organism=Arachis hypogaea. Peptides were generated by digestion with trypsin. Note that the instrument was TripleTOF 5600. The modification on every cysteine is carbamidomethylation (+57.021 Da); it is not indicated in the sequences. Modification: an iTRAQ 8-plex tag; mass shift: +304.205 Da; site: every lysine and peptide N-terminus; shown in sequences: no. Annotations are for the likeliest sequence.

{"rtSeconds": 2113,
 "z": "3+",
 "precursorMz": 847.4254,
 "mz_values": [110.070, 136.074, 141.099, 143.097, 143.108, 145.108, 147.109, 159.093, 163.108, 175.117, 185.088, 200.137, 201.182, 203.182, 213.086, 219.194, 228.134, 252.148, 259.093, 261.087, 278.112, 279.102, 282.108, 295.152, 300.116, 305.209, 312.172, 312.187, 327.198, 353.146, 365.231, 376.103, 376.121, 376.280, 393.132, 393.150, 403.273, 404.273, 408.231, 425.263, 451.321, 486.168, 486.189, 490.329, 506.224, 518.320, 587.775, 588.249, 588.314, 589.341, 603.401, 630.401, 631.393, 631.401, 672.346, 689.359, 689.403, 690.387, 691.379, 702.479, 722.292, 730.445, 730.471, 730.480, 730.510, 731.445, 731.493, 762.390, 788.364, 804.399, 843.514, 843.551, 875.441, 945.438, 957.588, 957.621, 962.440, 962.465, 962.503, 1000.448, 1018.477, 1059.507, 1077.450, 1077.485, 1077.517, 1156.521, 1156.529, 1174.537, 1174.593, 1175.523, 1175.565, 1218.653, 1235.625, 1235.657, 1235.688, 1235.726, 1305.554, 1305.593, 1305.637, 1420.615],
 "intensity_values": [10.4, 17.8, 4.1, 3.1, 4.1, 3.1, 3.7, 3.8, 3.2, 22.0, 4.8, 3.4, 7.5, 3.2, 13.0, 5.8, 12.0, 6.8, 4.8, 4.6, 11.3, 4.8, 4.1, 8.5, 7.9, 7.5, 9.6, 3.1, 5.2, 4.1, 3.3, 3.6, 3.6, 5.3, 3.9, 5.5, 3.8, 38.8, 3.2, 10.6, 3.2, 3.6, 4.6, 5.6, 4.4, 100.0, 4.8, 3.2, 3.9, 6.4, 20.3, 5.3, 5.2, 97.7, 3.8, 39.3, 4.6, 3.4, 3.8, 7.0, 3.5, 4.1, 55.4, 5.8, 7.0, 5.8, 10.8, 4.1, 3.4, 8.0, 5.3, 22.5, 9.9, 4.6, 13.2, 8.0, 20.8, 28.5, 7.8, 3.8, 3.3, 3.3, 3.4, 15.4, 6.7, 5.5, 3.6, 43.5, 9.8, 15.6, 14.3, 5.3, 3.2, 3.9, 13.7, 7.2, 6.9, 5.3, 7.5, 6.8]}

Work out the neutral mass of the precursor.
With 1.00728 as the proton mass, (m/z − 1.00728) × 3 = 2539.254 Da.

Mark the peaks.
y1 +R = 175.12, y2 +H = 312.17, y3 +L = 425.26, y4 +Y = 588.31, y5 +T = 689.36, y6 +D = 804.40, y7 +A = 875.44, y8 +S = 962.47, y9 +D = 1077.49, y10 +P = 1174.54, y10(2+) = 587.78, y11 +M = 1305.59, y12 +D = 1420.62, b1 +V = 404.27, b2 +N = 518.32, b3 +I = 631.40, b4 +V = 730.48, b5 +I = 843.55, b6 +N = 957.59, b8 +YD = 1235.69, y2-NH3 = 295.15, y3-NH3 = 408.23, y5-NH3 = 672.35, y8-NH3 = 945.44, y10-H2O = 1156.53, b8-NH3 = 1218.65, b18-H2O(2+) = 1174.59, a1 = 376.28, a2 = 490.33, a3 = 603.40, a4 = 702.48, internal NI-CO = 200.14, internal PD = 213.09, internal NI = 228.13, internal NY = 278.11, internal PDS-H2O = 282.11, internal PDS = 300.12, internal INYD = 506.22, H immonium = 110.07, Y immonium = 136.07, tag ion = 305.21

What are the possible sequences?
VNIVINYDMPDSADTYLHR (confidence 99%)

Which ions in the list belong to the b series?
b1, b2, b3, b4, b5, b6 and b8.

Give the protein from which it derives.
RNA helicase (Ahy_A02g009950, A0A445EIW8), residues 864 to 882; it is shared, with other genes numbering 2.

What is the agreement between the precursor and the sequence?
Calculation gives m/z 847.4301, hence an error of -5.5 ppm.